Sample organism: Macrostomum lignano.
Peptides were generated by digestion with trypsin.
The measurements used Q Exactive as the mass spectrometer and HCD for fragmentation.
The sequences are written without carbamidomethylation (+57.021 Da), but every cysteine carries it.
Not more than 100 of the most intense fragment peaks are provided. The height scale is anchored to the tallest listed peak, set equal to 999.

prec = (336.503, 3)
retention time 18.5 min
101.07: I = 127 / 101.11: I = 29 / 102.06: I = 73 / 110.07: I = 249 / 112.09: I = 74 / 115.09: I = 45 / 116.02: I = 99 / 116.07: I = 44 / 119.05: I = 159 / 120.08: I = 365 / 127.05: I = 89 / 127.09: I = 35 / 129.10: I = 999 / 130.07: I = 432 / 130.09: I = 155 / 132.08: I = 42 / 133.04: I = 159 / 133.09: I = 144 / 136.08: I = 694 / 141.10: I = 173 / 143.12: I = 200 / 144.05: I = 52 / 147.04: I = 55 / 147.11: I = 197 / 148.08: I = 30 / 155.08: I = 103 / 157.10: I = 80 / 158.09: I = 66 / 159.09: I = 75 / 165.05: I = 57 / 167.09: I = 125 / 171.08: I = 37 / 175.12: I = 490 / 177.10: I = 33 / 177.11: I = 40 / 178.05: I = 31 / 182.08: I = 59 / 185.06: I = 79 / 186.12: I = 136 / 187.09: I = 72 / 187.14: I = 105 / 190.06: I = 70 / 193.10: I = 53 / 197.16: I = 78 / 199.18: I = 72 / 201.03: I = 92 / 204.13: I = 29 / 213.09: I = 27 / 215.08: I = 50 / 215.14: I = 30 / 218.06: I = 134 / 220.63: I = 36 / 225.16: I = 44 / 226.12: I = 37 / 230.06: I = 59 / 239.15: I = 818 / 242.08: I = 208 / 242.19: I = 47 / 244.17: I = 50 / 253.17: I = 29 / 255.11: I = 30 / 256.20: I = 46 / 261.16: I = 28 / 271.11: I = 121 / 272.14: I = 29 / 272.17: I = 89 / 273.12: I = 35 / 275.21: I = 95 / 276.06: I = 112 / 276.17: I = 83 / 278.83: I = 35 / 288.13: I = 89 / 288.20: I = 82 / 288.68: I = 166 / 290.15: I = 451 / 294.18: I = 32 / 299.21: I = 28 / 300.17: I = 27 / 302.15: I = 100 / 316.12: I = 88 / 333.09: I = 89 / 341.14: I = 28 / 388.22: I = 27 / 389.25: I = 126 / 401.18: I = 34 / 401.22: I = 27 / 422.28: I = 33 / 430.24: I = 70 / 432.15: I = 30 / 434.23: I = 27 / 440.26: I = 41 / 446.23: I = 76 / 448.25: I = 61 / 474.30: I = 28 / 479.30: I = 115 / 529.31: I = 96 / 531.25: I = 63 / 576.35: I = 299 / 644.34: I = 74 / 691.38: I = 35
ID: VGCDPGFKK, probability 99%
PTMs: only the fixed ones; Calculated monoisotopic mass: 1006.4906 Da; Matched intensity: 26%; Cleavages seen: 7 of 8; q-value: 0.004; Precursor neutral mass: 1006.487 Da; Residues whose order the peaks leave open: V1-G2
Ion assignments: 101.11: immonium K | 120.08: immonium F | 129.10: a2+ | 130.09: y1-NH3+ | 133.04: immonium C(cam) | 147.11: y1+ | 157.10: b2+ | 275.21: y2+ | 288.68: y5++ | 302.15: int. PGF | 333.09: int. GCD | 422.28: y3+ | 430.24: int. PGFK | 432.15: b4+ | 479.30: y4+ | 576.35: y5+ | 691.38: y6+